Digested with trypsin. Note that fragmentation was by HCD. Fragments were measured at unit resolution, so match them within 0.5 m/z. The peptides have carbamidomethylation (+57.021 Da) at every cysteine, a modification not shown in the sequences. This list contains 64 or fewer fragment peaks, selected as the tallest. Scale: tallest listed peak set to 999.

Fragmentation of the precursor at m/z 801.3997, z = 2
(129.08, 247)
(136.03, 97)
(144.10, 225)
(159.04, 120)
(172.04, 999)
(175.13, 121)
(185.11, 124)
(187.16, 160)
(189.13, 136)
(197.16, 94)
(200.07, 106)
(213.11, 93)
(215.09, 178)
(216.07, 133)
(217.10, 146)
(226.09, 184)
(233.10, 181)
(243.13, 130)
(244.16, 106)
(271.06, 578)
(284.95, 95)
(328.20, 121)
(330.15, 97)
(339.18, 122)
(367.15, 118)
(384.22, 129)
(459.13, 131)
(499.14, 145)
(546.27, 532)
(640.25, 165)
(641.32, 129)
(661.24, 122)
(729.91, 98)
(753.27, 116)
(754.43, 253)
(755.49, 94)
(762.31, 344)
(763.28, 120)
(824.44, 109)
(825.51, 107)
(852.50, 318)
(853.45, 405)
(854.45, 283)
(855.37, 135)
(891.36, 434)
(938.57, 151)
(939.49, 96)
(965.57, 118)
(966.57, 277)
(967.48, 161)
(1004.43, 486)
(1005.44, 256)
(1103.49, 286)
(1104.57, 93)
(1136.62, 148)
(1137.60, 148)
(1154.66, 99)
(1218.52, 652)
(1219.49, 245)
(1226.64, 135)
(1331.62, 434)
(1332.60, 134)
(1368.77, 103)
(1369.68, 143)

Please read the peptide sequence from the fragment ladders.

From precursor m/z 801.3997 and charge 2+, the neutral mass comes to 1600.785 Da.

y series | from C-terminus | start H2O + H+ (19.018):
y1 175.13: +156.11 = R
y3 459.13: +284.00 = maybe F + H, or H + M(+15.99), or K/Q + R; order not shown
y4 546.27: +87.14 = S
y5 661.24: +114.97 = D
y6 762.31: +101.07 = T
y7 891.36: +129.05 = E
y8 1004.43: +113.07 = L/I
y9 1103.49: +99.06 = V
y10 1218.52: +115.03 = D
y11 1331.62: +113.10 = L/I
Step from the final y ion to the whole peptide (MH+): 270.17 = maybe N + R; order not shown

From the N-terminus, the b series, with one proton (1.007) as its origin:
b(n) 172.04: +171.03 = maybe G + N; order not shown
b(n) 271.06: +99.02 = V
b(n) 384.22: +113.16 = L/I
b(n) 499.14: +114.92 = D

What the steps support is [171.03]VLDVLETDS[284.00]R; they leave the rest open. I and L are not distinguished.

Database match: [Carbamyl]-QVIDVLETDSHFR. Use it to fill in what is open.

171.03 = [Carbamyl]-Q (calculated 171.064)
284.00 = HF (calculated 284.127)
Its calculated mass is 1600.785 Da, and the precursor gives 1600.785.

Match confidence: very likely, 90%
Peak identities: b(1) (172.04), y(10) (1218.52), b(2) (271.06), y(4) (546.27), y(8) (1004.43), y(7) (891.36), y(11) (1331.62), y(6) (762.31), y(9) (1103.49), y(8) iso1 (1005.44), y(10) iso1 (1219.49), a(1) (144.10), b(4) (499.14), y(11) iso1 (1332.60), y(3) (459.13), a(2) (243.13), b(3) (384.22), y(5) (661.24), y(1) (175.13), y(6) iso1 (763.28), b(3)-NH3 (367.15), y(9) iso1 (1104.57)